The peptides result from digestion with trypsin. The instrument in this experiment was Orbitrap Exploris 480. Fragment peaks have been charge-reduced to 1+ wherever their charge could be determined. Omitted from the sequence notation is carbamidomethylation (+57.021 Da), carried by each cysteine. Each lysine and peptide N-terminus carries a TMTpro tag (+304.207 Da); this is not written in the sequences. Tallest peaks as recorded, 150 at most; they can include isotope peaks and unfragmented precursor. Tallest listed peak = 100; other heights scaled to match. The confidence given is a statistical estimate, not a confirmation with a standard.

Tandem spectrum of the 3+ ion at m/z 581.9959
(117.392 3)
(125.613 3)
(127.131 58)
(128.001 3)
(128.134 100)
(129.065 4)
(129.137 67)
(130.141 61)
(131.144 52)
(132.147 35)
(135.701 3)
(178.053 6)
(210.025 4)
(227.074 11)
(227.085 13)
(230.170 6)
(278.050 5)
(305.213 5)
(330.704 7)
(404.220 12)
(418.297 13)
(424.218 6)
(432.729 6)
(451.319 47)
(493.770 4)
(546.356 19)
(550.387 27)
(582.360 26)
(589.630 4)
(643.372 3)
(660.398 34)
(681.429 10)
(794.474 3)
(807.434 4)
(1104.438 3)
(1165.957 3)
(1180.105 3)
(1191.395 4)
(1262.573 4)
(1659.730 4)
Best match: LQNM[Oxidation]GAQMVK (prob. 99%)
PTMs: oxidation on M4; Molecular formula: C62[13C]14H132N16[15N]4O21S2; Calculated mass: 1742.9668 Da; Error: -0.6 ppm; Backbone bonds with an ion: 7 of 9; Observed mass: 1742.966 Da
Peak identities: 127.131 [reporter]; 128.134 [reporter]; 129.065 [int. GA]; 129.137 [reporter]; 130.141 [reporter]; 131.144 [reporter]; 132.147 [reporter]; 305.213 [whole tag]; 418.297 [b1+]; 451.319 [y1+]; 546.356 [b2+]; 550.387 [y2+]; 643.372 [b3-NH3+]; 660.398 [b3+]; 681.429 [y3+]; 807.434 [b4+]